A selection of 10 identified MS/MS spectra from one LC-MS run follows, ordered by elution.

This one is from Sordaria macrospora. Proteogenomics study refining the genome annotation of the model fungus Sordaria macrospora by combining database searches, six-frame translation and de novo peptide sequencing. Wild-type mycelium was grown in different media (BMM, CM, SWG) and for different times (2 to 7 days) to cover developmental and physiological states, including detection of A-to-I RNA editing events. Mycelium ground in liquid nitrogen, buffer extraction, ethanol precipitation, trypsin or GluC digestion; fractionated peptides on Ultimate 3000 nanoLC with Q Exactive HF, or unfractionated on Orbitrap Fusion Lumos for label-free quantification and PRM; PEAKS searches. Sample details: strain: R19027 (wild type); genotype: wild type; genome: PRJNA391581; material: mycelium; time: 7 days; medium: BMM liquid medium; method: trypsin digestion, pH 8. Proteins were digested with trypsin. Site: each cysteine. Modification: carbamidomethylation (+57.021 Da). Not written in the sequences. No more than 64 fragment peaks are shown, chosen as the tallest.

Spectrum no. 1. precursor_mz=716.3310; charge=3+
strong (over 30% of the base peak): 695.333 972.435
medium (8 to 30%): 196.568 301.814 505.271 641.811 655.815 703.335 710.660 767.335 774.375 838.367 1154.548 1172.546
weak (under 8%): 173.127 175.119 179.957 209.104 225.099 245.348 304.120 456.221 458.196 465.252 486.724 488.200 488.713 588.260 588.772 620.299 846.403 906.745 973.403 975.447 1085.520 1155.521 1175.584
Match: ADRDKAEADLSHAM(+15.99)DSATAR
Match probability: 90%
Mods: oxidation on M14
Mass error: +0.1 ppm
Fragment matches: 175.119 y1+ | 505.271 y5+ | 620.299 y6+ | 767.335 y7+ | 838.367 y8+ | 975.447 y9+ | 458.196 b4+ | 972.435 b9+ | 486.724 b9++ | 1085.520 b10+ | 1172.546 b11+ | 703.335 y7-CH4SO+ | 774.375 y8-CH4SO+ | 1154.548 b11-H2O+ | 1155.521 b11-NH3+ | 710.660 p-NH3+++

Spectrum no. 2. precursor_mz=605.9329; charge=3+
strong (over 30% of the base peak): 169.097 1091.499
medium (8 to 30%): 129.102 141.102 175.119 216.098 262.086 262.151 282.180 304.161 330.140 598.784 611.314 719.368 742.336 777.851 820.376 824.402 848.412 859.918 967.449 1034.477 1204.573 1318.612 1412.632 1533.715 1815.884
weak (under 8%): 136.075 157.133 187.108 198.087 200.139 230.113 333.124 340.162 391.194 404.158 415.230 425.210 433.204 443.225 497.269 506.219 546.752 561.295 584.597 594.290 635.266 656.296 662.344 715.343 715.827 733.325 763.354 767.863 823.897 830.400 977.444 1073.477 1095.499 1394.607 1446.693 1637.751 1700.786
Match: GGM(+15.99)AATDTQFGKEDESR
Match probability: 99%
Mods: oxidation on M3
Mass error: +1.5 ppm
Fragment matches: 175.119 y1+ | 262.151 y2+ | 391.194 y3+ | 506.219 y4+ | 635.266 y5+ | 763.354 y6+ | 820.376 y7+ | 967.449 y8+ | 1095.499 y9+ | 598.784 y10++ | 656.296 y11++ | 1412.632 y12+ | 742.336 y13++ | 777.851 y14++ | 262.086 b3+ | 333.124 b4+ | 404.158 b5+ | 1394.607 y12-H2O+ | 733.325 y13-H2O++ | 1637.751 y15-CH4SO+ | 198.087 b3-CH4SO+ | 340.162 b5-CH4SO+ | 584.597 p-CH4SO+++

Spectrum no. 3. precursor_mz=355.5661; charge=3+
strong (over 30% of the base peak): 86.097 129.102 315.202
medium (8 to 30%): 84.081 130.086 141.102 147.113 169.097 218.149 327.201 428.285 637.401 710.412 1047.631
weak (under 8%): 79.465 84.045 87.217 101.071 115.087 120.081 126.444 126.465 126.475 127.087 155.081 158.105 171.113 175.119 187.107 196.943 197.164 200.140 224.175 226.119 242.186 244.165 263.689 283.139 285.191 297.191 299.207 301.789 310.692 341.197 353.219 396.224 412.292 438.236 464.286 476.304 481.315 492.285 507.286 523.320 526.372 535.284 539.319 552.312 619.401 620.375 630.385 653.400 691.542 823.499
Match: LKLGPQIPAK
Match probability: 99%
Mods: none
Mass error: +1.0 ppm
Fragment matches: 147.113 y1+ | 218.149 y2+ | 315.202 y3+ | 158.105 y3++ | 428.285 y4+ | 653.400 y6+ | 327.201 y6++ | 710.412 y7+ | 823.499 y8+ | 476.304 y9++ | 242.186 b2+ | 412.292 b4+ | 637.401 b6+ | 129.102 y1-H2O+ | 130.086 y1-NH3+ | 200.140 y2-H2O+ | 297.191 y3-H2O+ | 539.319 y5-NH3+ | 224.175 b2-H2O+ | 620.375 b6-NH3+ | 310.692 b6-NH3++ | 127.087 int(GP-CO) | 141.102 int(PA-CO) | 155.081 int(GP) | 169.097 int(PA) | 171.113 int(LG) | 226.119 int(PQ) | 283.139 int(GPQ) | 299.207 int(KLG) | 396.224 int(LGPQ) | 84.045 immonium Q-NH3 | 84.081 immonium K-NH3 | 86.097 immonium L/I | 101.071 immonium Q

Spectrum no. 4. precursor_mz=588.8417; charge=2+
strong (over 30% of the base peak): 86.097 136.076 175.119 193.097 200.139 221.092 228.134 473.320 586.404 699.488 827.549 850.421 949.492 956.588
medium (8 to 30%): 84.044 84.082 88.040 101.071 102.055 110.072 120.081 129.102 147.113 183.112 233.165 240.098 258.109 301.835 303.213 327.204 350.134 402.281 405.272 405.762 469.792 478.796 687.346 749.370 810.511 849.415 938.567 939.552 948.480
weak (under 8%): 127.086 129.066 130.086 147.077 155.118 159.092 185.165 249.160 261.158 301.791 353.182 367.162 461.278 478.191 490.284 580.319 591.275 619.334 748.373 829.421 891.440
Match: GYEQLLAVKR
Match probability: 99%
Mods: none
Mass error: +2.2 ppm
Fragment matches: 175.119 y1+ | 303.213 y2+ | 402.281 y3+ | 473.320 y4+ | 586.404 y5+ | 699.488 y6+ | 827.549 y7+ | 956.588 y8+ | 478.796 y8++ | 221.092 b2+ | 350.134 b3+ | 478.191 b4+ | 591.275 b5+ | 810.511 y7-NH3+ | 405.762 y7-NH3++ | 938.567 y8-H2O+ | 939.552 y8-NH3+ | 469.792 y8-H2O++ | 193.097 a2+ | 580.319 p-NH3++ | 240.098 int(EQ-H2O) | 258.109 int(EQ) | 84.044 immonium E-H2O | 84.082 immonium K-NH3 | 86.097 immonium L/I | 101.071 immonium Q | 102.055 immonium E | 136.076 immonium Y

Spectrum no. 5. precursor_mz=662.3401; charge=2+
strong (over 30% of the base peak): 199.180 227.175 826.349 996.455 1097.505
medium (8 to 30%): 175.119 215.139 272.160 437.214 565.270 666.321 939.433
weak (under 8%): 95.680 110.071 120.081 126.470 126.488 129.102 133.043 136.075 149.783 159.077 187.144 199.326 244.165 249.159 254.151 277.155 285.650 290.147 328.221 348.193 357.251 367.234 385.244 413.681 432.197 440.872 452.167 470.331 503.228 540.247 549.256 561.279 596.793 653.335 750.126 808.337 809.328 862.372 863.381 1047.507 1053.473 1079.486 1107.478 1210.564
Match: LLTGICTQFDR
Match probability: 99%
Mods: only the fixed ones
Mass error: +0.3 ppm
Fragment matches: 175.119 y1+ | 290.147 y2+ | 437.214 y3+ | 565.270 y4+ | 666.321 y5+ | 826.349 y6+ | 413.681 y6++ | 939.433 y7+ | 996.455 y8+ | 1097.505 y9+ | 549.256 y9++ | 227.175 b2+ | 328.221 b3+ | 385.244 b4+ | 808.337 y6-H2O+ | 809.328 y6-NH3+ | 1079.486 y9-H2O+ | 540.247 y9-H2O++ | 596.793 y10-H2O++ | 367.234 b4-H2O+ | 199.180 a2+ | 357.251 a4+ | 653.335 p-H2O++ | 159.077 int(TG) | 187.144 int(LT-CO) | 215.139 int(LT) | 254.151 int(LTG-H2O) | 272.160 int(LTG) | 503.228 int(ICTQ) | 120.081 immonium F | 133.043 immonium C(cam)

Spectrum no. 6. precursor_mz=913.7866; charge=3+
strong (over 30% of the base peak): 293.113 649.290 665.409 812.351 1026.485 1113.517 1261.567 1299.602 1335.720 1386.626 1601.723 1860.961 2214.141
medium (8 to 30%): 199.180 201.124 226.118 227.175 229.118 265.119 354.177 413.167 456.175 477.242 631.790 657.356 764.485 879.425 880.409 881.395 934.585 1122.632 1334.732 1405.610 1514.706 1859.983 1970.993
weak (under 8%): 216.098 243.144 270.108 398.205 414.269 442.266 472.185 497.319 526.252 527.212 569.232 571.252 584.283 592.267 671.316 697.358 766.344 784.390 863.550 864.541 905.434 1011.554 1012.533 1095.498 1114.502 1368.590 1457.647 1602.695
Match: YEYAPQQPEGEIPDGMAVVPAPKPR
Match probability: 90%
Mods: none
Mass error: +0.2 ppm
Fragment matches: 497.319 y4+ | 665.409 y6+ | 764.485 y7+ | 863.550 y8+ | 934.585 y9+ | 1122.632 y11+ | 1334.732 y13+ | 1859.983 y18+ | 293.113 b2+ | 456.175 b3+ | 527.212 b4+ | 1405.610 b12+ | 1970.993 y19-NH3+ | 265.119 a2+ | 270.108 int(PDG) | 354.177 int(PQQ) | 413.167 int(PEGE) | 472.185 int(PDGMA) | 526.252 int(PEGEI) | 571.252 int(PDGMAV)
Further peaks fit a co-eluting peptide: LLSGASWSITYGDGSASR, charge 2, m/z 914.45; its peaks: 227.175 b2+ | 442.266 b5+ | 477.242 y5+ | 592.267 y6+ | 649.290 y7+ | 812.351 y8+ | 1026.485 y10+ | 1113.517 y11+ | 1299.602 y12+ | 1386.626 y13+ | 1601.723 y16+

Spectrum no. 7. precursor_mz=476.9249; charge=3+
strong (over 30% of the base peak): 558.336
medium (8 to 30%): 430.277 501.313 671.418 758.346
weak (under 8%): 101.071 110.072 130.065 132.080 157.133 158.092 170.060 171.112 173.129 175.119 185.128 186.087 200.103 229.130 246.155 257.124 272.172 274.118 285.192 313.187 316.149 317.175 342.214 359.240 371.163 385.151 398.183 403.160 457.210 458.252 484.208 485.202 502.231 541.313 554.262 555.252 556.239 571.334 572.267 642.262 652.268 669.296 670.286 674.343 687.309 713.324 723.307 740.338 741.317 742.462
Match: WSEVANAIGAAIAR
Match probability: 99%
Mods: none
Mass error: +0.5 ppm
Fragment matches: 175.119 y1+ | 246.155 y2+ | 359.240 y3+ | 430.277 y4+ | 501.313 y5+ | 558.336 y6+ | 671.418 y7+ | 742.462 y8+ | 274.118 b2+ | 403.160 b3+ | 502.231 b4+ | 687.309 b6+ | 758.346 b7+ | 158.092 y1-NH3+ | 229.130 y2-NH3+ | 342.214 y3-NH3+ | 541.313 y6-NH3+ | 385.151 b3-H2O+ | 555.252 b5-H2O+ | 669.296 b6-H2O+ | 670.286 b6-NH3+ | 740.338 b7-H2O+ | 741.317 b7-NH3+ | 157.133 int(AI-CO) | 171.112 int(VA) | 185.128 int(AI) | 186.087 int(AN) | 200.103 int(GAA) | 257.124 int(ANA) | 313.187 int(AIGA) | 316.149 int(SEV)

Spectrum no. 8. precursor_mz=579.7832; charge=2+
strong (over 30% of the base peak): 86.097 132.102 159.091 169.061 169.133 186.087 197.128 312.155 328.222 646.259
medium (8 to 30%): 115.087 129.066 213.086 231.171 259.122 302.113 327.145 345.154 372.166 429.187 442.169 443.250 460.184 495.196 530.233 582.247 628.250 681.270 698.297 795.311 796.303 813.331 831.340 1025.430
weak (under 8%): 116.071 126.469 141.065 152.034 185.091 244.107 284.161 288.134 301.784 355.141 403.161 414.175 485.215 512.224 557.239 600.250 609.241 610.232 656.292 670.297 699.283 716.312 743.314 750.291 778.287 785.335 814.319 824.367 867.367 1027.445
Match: GQWGTWDPVL
Match probability: 99%
Mods: none
Mass error: +1.1 ppm
Fragment matches: 132.102 y1+ | 231.171 y2+ | 328.222 y3+ | 443.250 y4+ | 186.087 b2+ | 372.166 b3+ | 429.187 b4+ | 530.233 b5+ | 716.312 b6+ | 831.340 b7+ | 169.061 b2-NH3+ | 355.141 b3-NH3+ | 512.224 b5-H2O+ | 698.297 b6-H2O+ | 699.283 b6-NH3+ | 813.331 b7-H2O+ | 814.319 b7-NH3+ | 169.133 int(PV-CO) | 185.091 int(DP-CO) | 197.128 int(PV) | 213.086 int(DP) | 244.107 int(WG) | 288.134 int(TW) | 302.113 int(WD) | 312.155 int(DPV) | 327.145 int(WGT-H2O) | 345.154 int(WGT) | 403.161 int(TWD) | 460.184 int(GTWD) | 86.097 immonium L/I | 159.091 immonium W

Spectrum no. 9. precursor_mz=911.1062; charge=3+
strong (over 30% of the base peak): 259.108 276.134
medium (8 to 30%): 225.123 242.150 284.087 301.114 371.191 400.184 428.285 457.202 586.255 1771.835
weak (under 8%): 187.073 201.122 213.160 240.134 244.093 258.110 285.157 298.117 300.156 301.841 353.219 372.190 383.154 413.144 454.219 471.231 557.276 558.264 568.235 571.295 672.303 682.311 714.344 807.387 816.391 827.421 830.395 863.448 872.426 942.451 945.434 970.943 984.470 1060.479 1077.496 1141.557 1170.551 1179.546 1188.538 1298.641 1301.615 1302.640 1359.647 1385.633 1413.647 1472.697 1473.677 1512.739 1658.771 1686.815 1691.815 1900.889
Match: LQEWDSSVDKLGNWIEGVGQDVWA
Match probability: 99%
Mods: none
Mass error: +1.5 ppm
Fragment matches: 276.134 y2+ | 242.150 b2+ | 371.191 b3+ | 557.276 b4+ | 672.303 b5+ | 945.434 b8+ | 1060.479 b9+ | 1188.538 b10+ | 1301.615 b11+ | 1472.697 b13+ | 1658.771 b14+ | 1771.835 b15+ | 1900.889 b16+ | 1413.647 y13-NH3+ | 827.421 y15-H2O++ | 225.123 b2-NH3+ | 1170.551 b10-H2O+ | 942.451 b16-NH3++ | 970.943 b17-NH3++ | 285.157 int(LGN) | 300.156 int(IEG) | 301.114 int(GQD) | 400.184 int(VGQD) | 471.231 int(LGNW)

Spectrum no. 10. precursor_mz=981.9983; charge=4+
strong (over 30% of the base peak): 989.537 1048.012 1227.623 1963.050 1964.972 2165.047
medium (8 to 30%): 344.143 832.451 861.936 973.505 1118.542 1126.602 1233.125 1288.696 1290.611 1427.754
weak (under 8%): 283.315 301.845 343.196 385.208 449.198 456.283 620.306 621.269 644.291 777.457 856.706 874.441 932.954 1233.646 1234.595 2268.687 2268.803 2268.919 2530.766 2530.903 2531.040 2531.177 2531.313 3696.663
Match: VISGVYGGVTTAQLDDLAAETAAYMTVTHPDYAILAAR
Match probability: 90%
Mods: none
Mass error: +0.7 ppm
Fragment matches: 777.457 y7+ | 989.537 y9+ | 1126.602 y10+ | 1227.623 y11+ | 1427.754 y13+ | 1964.972 y18+ | 2165.047 y20+ | 1118.542 y21++ | 456.283 b5+ | 832.451 b9+ | 1233.646 b13+ | 344.143 int(LDD) | 385.208 int(LAAE)